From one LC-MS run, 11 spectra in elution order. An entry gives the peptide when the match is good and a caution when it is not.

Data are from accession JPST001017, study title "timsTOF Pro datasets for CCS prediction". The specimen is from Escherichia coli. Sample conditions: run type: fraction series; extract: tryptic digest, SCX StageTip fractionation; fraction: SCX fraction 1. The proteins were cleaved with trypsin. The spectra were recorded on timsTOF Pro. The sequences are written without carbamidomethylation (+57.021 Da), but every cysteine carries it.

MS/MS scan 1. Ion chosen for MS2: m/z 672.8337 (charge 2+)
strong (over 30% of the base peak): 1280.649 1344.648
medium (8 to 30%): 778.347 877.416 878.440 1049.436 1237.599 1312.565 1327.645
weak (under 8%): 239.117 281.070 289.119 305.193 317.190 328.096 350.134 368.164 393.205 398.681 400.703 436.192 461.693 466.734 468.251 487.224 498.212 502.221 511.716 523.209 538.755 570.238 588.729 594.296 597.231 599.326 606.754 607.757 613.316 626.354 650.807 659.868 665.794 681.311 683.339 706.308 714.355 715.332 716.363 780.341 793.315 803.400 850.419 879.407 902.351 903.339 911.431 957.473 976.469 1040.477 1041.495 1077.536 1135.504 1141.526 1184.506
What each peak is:
778.35 → b6
877.42 → b7 +V
1040.48 → b8 +Y
1141.53 → b9 +T
599.33 → b5-CH4SO
714.36 → b6-CH4SO
1344.65 → parent
Possible identities:
  M(ox)RYPVDVYTGK	0.90
PTMs: oxidation on M1 | Matched intensity: 35% | Residues the ladder does not order: M1-D6, G10-K11

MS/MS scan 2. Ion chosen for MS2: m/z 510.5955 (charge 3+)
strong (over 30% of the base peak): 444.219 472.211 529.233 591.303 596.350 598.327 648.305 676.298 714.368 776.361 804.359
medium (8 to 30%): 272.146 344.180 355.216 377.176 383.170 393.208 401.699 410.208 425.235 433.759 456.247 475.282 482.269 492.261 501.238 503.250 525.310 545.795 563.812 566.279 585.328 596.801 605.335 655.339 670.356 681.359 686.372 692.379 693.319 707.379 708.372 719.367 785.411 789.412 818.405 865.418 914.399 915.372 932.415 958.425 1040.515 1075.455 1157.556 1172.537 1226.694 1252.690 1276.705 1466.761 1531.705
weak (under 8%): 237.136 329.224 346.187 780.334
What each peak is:
598.33 → y6
585.33 → b5
714.37 → b6 +E
785.41 → b7 +A
393.21 → b7²⁺
681.36 → y7-CH4SO
329.22 → a3
Possible identities:
  RISLDEAM(ox)ASGHVK	0.90
PTMs: oxidation on M8 | Matched intensity: 13% | Residues the ladder does not order: R1-D5, A9-K14

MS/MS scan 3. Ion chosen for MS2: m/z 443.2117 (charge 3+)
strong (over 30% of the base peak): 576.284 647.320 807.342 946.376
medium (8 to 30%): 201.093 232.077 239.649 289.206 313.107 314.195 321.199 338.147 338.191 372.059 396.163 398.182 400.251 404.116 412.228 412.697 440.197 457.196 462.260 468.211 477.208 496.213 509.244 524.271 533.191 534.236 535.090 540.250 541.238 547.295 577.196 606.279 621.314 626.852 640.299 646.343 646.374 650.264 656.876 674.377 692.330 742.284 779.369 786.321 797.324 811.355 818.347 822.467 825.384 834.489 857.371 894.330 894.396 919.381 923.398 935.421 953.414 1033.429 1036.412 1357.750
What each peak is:
239.65 → y3²⁺ +FRR
412.70 → y6²⁺ +CAD
953.41 → y7 +E
477.21 → y7²⁺
534.24 → y8²⁺ +N
314.20 → y2-NH3
576.28 → y4-NH3
646.34 → y5-H2O
647.32 → y5-NH3
807.34 → y6-NH3
935.42 → y7-H2O
468.21 → y7-H2O²⁺
Possible identities:
  LFNECADFRR	0.90
PTMs: only the fixed ones | Matched intensity: 33% | Residues the ladder does not order: L1-F2, C5-D7, F8-R10

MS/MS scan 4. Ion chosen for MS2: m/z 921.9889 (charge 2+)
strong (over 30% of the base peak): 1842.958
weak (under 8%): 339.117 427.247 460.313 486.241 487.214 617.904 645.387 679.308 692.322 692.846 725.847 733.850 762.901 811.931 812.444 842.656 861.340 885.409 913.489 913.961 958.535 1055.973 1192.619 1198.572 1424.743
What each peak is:
460.31 → y4
645.39 → y6 +NA
958.54 → y9 +VVD
1424.74 → y13
811.93 → y15²⁺ +VV
885.41 → b8
1198.57 → b11 +VVD
692.32 → b13²⁺ +NA
1192.62 → y11-NH3
733.85 → b14-H2O²⁺
913.49 → parent-NH3²⁺
1842.96 → parent
Possible identities:
  GYVVTNNHVVDNATVIK	0.90
PTMs: none | Matched intensity: 87% | Residues the ladder does not order: G1-Y2, T5-H8, V9-D11, N12-A13, T14-K17

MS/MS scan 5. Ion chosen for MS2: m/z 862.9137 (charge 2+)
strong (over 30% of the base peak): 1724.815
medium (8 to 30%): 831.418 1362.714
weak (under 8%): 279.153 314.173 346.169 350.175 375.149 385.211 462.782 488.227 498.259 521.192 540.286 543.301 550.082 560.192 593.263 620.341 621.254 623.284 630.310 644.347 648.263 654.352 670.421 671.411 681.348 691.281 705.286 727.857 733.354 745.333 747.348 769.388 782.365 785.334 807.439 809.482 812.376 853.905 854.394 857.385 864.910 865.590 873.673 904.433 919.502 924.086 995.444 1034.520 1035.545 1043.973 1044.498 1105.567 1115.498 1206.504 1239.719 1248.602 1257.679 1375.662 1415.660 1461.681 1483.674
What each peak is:
620.34 → y6
919.50 → y8 +LW
1034.52 → y9 +D
1105.57 → y10 +A
733.35 → y13²⁺ +NM(ox)V
691.28 → b6
853.91 → parent-H2O²⁺
854.39 → parent-NH3²⁺
Possible identities:
  CVNM(ox)VADLWHAPAPK	0.90
PTMs: oxidation on M4 | Matched intensity: 8% | Residues the ladder does not order: C1-V2, N3-V5, L8-W9, H10-K15

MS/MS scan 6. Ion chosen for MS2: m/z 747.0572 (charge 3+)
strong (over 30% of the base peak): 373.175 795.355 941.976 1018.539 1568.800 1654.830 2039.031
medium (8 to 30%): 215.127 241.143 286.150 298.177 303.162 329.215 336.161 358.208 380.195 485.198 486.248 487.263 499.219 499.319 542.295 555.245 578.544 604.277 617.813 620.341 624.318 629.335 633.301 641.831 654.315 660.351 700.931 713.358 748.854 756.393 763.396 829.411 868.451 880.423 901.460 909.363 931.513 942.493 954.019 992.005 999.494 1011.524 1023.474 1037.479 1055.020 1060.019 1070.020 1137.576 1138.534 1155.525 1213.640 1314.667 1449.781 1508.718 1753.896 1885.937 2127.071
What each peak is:
931.51 → y8
1018.54 → y9 +S
1654.83 → y16
1753.90 → y17 +V
941.98 → y18²⁺ +E
2039.03 → y20 +GV
486.25 → b5
1508.72 → b16
1137.58 → y10-H2O
868.45 → y17-H2O²⁺
1055.02 → y21-NH3²⁺
Possible identities:
  LSGVEVSGNLAGHSAEIEQLTK	0.90
PTMs: none | Matched intensity: 27% | Residues the ladder does not order: L1-S2, G3-V4, S7-H13, A15-E16, I17-K22

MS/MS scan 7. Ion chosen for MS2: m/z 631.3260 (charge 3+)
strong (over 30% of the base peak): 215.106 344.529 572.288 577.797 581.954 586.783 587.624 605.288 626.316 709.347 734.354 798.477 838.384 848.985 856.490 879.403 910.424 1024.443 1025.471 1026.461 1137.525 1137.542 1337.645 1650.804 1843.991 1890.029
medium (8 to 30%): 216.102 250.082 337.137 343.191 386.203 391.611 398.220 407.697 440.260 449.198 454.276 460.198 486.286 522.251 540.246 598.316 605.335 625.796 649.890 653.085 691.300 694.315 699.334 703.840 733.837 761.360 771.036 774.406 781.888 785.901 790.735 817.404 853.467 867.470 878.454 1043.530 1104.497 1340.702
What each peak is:
572.29 → y4
709.35 → y5 +H
838.38 → y6 +E
1024.44 → y8 +DA
1137.54 → y9 +L
1337.65 → y11 +SI
733.84 → y12²⁺ +E
1650.80 → y14 +AL
781.89 → y13-NH3²⁺
817.40 → y14-NH3²⁺
Possible identities:
  IQALESILDAEHPNWR	0.90
PTMs: none | Matched intensity: 25% | Residues the ladder does not order: I1-Q2, A3-L4, S6-I7, D9-A10, P13-R16

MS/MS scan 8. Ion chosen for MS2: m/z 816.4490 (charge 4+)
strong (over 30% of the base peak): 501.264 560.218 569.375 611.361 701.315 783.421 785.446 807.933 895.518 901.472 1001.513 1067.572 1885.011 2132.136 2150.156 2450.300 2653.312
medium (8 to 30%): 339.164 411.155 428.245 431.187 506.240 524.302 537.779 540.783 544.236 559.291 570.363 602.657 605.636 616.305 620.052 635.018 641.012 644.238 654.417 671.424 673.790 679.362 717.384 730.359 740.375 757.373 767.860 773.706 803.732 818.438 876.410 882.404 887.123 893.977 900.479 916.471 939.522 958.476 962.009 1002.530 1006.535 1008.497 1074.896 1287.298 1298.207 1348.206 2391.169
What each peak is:
569.38 → y5
785.45 → y7 +DT
900.48 → y8 +D
1001.51 → y9 +T
501.26 → y9²⁺
641.01 → b18³⁺
2150.16 → y20-NH3
916.47 → b9-NH3
2132.14 → b20-NH3
428.25 → internal KPTT
Possible identities:
  QVDLIIHGGYLGQKPTTVIDLTDDTPVVVR	0.60

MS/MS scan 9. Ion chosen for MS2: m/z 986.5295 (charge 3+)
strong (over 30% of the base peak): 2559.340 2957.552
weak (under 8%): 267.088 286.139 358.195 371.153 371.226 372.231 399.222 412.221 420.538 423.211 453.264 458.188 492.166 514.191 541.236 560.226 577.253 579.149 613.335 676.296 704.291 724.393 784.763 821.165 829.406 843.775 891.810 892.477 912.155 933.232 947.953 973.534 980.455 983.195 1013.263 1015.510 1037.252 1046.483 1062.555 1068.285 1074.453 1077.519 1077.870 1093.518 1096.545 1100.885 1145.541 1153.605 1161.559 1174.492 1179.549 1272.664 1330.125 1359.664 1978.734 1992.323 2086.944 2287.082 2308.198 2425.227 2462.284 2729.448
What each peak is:
829.41 → y7
1153.61 → y21²⁺
2462.28 → y23 +GV
2559.34 → y24 +P
2729.45 → y26 +GL
286.14 → b3 +DIG
399.22 → b4 +L
892.48 → b18-NH3²⁺
371.23 → a4
2957.55 → parent
Possible identities:
  DIGLPGVADAHIVLTNLTSQIGREEPNK	0.60

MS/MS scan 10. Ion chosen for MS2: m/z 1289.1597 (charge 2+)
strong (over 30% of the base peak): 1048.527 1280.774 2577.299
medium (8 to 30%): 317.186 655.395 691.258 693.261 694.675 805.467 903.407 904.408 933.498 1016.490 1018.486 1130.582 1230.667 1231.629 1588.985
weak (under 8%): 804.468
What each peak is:
317.19 → y3 +AAR
804.47 → y7
933.50 → y8 +E
1048.53 → y9 +D
1231.63 → y22²⁺
691.26 → b6
903.41 → b8 +VL
1016.49 → b9 +I
2577.30 → parent
904.41 → b8 13C
Possible identities:
  DM(ox)ALEDVLIITGELDENLFLAAR	0.90
PTMs: oxidation on M2 | Matched intensity: 59% | Residues the ladder does not order: M2-D6, V7-L8, I10-L14, N17-L20, A21-R23

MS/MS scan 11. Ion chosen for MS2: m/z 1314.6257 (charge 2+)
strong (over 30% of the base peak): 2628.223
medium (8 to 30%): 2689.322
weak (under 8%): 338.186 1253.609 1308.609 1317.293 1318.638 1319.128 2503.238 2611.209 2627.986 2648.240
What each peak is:
338.19 → y2 +YR
2628.22 → parent
Possible identities:
  TTLAGDTLDNSNGIVWDM(ox)AWLYR	0.60